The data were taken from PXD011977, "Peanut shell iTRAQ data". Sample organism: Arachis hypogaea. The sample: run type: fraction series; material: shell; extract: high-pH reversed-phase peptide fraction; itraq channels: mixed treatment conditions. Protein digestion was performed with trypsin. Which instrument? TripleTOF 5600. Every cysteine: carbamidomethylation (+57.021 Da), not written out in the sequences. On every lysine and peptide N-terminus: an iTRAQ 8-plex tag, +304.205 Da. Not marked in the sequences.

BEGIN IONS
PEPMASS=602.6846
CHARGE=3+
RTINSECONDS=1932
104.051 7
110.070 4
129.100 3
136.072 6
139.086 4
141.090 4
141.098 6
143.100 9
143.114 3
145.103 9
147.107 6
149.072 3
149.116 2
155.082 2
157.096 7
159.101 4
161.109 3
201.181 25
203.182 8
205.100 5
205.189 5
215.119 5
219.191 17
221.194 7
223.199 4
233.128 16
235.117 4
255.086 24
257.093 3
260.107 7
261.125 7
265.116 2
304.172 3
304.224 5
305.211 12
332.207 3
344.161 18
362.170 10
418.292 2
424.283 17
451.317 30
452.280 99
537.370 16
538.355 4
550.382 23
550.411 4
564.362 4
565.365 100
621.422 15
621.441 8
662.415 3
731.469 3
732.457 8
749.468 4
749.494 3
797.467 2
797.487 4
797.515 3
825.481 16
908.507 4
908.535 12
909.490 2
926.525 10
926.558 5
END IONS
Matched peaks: 565.365 b2 | 452.280 b1 | 451.317 y1 | 550.382 y2 | 344.161 internal-PYT-H2O | 424.283 a1 | 825.481 b4 | 537.370 a2 | 233.128 internal-PY-CO | 621.422 y3 | 305.211 cleaved tag | 926.525 b5 | 362.170 internal-PYT | 732.457 y4-NH3 | 104.051 Imm-M | 260.107 internal-MQ | 261.125 internal-PY | 908.507 b5-H2O | 797.487 a4 | 731.469 y4-H2O | 662.415 b3 | 265.116 internal-YT
Interpretation: FLPYTMQAVK (99%)
Mods: only the fixed ones
Elemental formula: C71[13C]14H136N18[15N]2O20S
Bond coverage: 8 of 9
Precursor neutral mass: 1805.032 Da
Order not fixed by the main ion series: M6-Q7